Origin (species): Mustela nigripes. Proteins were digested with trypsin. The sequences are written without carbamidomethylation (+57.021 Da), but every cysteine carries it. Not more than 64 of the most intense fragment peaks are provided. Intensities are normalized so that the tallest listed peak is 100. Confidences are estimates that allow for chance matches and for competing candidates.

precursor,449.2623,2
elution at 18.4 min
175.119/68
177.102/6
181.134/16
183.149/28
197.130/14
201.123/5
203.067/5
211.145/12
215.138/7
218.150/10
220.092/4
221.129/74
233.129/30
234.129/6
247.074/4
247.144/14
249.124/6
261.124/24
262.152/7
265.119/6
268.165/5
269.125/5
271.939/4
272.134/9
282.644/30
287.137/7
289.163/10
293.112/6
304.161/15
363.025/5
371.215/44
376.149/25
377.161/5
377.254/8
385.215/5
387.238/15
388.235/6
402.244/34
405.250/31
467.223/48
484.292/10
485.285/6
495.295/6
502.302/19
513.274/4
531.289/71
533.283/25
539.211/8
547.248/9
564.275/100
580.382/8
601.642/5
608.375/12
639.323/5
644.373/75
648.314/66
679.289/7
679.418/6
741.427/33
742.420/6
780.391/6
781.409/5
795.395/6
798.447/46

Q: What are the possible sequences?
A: VGPLELNR
Probability: 0.99
Close rivals: none in contention

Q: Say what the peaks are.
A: y1 = 175.119, int. GPL = 268.165, y2-NH3 = 272.134, y2 = 289.163, y6++ = 371.215, y3-NH3 = 385.215, y3 = 402.244, y4-H2O = 513.274, y4 = 531.289, y5 = 644.373, y6 = 741.427, y7 = 798.447
Apparently also in the isolation window: KLYPYDPYER (3+), giving y2 = 304.161, b3 = 405.250, y3 = 467.223, b4 = 502.302, y4 = 564.275, b6 = 780.391